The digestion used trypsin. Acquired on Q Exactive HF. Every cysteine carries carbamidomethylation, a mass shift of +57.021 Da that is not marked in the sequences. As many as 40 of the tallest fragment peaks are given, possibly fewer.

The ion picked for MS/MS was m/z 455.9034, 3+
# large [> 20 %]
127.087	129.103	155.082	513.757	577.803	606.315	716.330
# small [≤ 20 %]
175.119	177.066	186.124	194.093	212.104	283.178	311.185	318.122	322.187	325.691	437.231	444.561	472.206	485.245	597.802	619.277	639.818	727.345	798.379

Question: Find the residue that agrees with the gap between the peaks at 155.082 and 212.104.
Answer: They sit 57.022 apart, and that matches glycine (G) (residue mass 57.021).

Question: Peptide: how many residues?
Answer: Its length is 12 residues.

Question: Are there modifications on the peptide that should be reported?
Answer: No, there is none to report.

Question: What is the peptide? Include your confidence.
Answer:
- GPGKGPRPFHCR (prob. 99%)

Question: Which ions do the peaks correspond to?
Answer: 606.32 y10++, 127.09 a2+, 513.76 y8++, 155.08 b2+, 716.33 y5+, 577.80 y9++, 175.12 y1+, 485.25 y7++, 186.12 internal-GK, 597.80 y10-NH3++, 283.18 internal-PGK, 212.10 b3+, 322.19 b4-H2O+, 194.09 b3-H2O+, 318.12 y2-NH3+, 472.21 y3+, 325.69 b7++, 311.19 internal-GPR, 619.28 y4+

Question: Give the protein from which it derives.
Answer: Histidine-rich glycoprotein (HRG, P04196), residues 442 to 453.

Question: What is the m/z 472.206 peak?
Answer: m/z 472.206: y3+, the last 3 residues (HCR), charge 1+.